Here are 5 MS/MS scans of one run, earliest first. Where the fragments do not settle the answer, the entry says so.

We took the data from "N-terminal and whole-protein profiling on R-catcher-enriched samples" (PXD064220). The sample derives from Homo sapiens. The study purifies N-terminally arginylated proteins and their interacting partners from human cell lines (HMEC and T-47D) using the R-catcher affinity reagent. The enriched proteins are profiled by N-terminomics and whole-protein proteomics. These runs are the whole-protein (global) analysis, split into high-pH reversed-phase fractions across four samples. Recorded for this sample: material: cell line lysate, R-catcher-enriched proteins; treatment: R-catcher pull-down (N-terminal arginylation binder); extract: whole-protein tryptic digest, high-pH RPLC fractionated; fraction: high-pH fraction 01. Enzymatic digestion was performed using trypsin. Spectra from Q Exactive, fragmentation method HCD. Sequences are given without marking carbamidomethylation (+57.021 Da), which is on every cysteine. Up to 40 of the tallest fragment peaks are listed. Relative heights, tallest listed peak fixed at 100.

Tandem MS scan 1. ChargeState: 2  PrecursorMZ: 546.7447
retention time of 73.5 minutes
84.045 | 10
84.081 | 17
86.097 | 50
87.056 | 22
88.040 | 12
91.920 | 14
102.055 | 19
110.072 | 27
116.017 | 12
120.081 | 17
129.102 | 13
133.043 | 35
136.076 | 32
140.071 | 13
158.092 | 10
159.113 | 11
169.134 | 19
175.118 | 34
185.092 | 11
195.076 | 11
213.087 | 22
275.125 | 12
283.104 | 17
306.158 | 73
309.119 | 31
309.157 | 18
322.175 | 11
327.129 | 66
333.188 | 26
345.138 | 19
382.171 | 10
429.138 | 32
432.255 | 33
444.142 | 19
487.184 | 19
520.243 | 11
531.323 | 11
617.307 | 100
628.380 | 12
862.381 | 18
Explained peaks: none made
Interpretation: no reliable match

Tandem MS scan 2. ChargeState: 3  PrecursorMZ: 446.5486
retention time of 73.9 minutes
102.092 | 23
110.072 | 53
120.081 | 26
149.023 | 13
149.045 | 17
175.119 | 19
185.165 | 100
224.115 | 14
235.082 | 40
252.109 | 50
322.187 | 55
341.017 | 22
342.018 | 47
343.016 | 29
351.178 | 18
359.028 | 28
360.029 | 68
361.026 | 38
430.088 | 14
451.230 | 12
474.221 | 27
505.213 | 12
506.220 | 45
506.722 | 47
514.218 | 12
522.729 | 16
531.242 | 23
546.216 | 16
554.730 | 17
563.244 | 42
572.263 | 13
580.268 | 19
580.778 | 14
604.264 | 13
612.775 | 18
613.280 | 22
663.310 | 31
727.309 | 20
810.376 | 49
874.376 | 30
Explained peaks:
175.119  y1 +R
322.187  y2 +F
451.230  y3 +E
580.268  y4 +E
727.309  y5 +M[Oxidation]
874.376  y6 +F
506.220  y7^2+ +H
563.244  y8^2+ +N
612.775  y9^2+ +V
663.310  y5-CH4SO
810.376  y6-CH4SO
474.221  y7-CH4SO^2+
531.242  y8-CH4SO^2+
554.730  y8-NH3^2+
580.778  y9-CH4SO^2+
604.264  y9-NH3^2+
185.165  a2
224.115  NH-CO internal
252.109  NH internal
351.178  VNH internal
546.216  NHFM[Oxidation] internal
110.072  Imm-H
120.081  Imm-F
506.722  y7^2+ iso1
613.280  y9^2+ iso1
Interpretation: LVNHFM[Oxidation]EEFR
Conf.: 99%
Competing matches: none close
Mods: oxidation on M6 | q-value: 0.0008

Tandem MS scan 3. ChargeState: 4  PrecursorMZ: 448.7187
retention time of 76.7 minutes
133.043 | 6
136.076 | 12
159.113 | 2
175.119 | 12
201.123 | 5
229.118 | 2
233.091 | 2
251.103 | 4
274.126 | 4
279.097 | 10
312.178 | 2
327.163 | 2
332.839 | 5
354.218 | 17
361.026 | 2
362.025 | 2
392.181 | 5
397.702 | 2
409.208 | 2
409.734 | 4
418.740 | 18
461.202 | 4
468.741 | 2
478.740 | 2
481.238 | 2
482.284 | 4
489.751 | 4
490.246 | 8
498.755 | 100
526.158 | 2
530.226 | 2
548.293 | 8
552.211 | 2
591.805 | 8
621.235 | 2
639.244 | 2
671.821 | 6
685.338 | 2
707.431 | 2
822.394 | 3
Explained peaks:
175.119  y1 +R
707.431  y6
354.218  y6^2+
251.103  b2 +SY
233.091  b2-H2O
133.043  Imm-C(cam)
136.076  Imm-Y
Interpretation: SYICSECGKGFTVKR
Conf.: 60%
Competing matches: none close

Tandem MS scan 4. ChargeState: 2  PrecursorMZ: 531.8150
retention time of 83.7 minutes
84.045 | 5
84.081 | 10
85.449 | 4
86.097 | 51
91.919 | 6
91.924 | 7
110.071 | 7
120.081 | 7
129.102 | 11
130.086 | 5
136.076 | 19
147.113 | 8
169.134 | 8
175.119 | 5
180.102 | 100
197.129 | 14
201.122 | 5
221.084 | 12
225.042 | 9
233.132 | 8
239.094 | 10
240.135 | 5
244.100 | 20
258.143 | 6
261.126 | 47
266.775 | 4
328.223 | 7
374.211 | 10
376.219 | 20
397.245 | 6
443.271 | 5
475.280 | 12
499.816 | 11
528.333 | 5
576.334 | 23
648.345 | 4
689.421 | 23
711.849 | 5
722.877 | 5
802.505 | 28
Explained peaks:
147.113  y1 +K
376.219  y3 +TQ
576.334  y5 +TV
689.421  y6 +L
802.505  y7 +I
261.126  b2 +LM[Oxidation]
374.211  b3 +I
129.102  y1-H2O
130.086  y1-NH3
258.143  y2-NH3
197.129  b2-CH4SO
233.132  a2
499.816  prec-CH4SO^2+
201.122  TV internal
328.223  ILT internal
84.045  Imm-Q-NH3
84.081  Imm-K-NH3
86.097  Imm-L/I
Interpretation: LM[Oxidation]ILTVTQK
Conf.: 99%
Competing matches: none close
Mods: oxidation on M2 | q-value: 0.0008 | Protein: Cobalamin trafficking protein CblD (MMADHC, Q9H3L0)

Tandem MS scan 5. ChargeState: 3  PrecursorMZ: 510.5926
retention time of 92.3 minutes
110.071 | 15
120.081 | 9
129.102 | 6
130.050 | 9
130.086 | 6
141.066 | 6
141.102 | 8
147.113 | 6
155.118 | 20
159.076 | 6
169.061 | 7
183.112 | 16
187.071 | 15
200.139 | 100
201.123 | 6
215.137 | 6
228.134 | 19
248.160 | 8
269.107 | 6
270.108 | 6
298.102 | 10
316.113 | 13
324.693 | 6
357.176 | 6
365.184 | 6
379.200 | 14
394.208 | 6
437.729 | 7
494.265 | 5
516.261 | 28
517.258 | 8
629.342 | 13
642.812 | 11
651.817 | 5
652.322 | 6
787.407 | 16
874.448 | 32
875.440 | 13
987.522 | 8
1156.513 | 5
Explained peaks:
147.113  y1 +K
248.160  y2 +T
379.200  y3 +M
516.261  y4 +H
629.342  y5 +I
787.407  y7 +SA
394.208  y7^2+
874.448  y8 +S
437.729  y8^2+
987.522  y9 +L
494.265  y9^2+
651.817  y12^2+ +EGE
228.134  b2 +NI
357.176  b3 +E
129.102  y1-H2O
130.086  y1-NH3
642.812  y12-H2O^2+
200.139  a2
141.066  SA-H2O internal
159.076  SA internal
169.061  EG-H2O internal
183.112  LS-H2O internal
187.071  EG internal
201.123  LS internal
269.107  HM internal
298.102  EGE-H2O internal
316.113  EGE internal
110.071  Imm-H
652.322  y12^2+ iso1
Interpretation: NIEGELSSAIHMTK
Conf.: 99%
Competing matches: none close
Mods: none | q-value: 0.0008 | Protein: Bridge-like lipid transfer protein family member 3A (BLTP3A, Q6BDS2)